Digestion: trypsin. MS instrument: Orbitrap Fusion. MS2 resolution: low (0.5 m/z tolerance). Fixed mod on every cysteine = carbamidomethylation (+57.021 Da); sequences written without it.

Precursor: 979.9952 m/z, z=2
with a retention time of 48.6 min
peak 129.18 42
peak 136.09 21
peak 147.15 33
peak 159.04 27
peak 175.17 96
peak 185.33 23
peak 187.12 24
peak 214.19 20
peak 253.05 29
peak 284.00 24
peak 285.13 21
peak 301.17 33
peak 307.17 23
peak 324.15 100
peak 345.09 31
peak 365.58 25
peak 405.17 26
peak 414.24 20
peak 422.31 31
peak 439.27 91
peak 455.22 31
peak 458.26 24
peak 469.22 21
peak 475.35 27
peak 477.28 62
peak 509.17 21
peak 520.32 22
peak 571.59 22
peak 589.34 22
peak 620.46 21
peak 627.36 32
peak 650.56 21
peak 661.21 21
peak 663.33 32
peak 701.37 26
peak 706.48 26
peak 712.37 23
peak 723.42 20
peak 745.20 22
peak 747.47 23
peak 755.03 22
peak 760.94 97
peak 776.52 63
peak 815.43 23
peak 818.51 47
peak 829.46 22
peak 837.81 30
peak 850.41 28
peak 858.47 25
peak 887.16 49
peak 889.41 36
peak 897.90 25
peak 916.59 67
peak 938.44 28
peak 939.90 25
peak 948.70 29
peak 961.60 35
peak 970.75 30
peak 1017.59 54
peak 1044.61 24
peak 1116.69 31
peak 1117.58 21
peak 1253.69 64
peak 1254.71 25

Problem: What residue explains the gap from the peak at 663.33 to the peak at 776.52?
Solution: The spacing comes out at 113.19. That corresponds to leucine or isoleucine (L/I), residue mass 113.08.

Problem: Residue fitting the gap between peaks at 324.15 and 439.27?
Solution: The distance between the peaks is 115.12, which fits the residue mass of aspartate (D), 115.03.

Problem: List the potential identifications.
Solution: WHDPAVHVQLLADSNTR
Confidence: 0.99

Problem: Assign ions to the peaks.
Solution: 175.17 y1 | 477.28 y4 | 663.33 y6 | 776.52 y7 | 889.41 y8 | 1017.59 y9 | 1116.69 y10 | 1253.69 y11 | 627.36 y11^2 | 712.37 y13^2 | 760.94 y14^2 | 818.51 y15^2 | 887.16 y16^2 | 324.15 b2 | 439.27 b3 | 706.48 b6 | 307.17 b2-NH3 | 589.34 b5-H2O | 815.43 a7 | 970.75 precursor-H2O^2 | 1117.58 y10 M+1 | 1254.71 y11 M+1

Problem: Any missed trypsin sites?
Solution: No missed sites.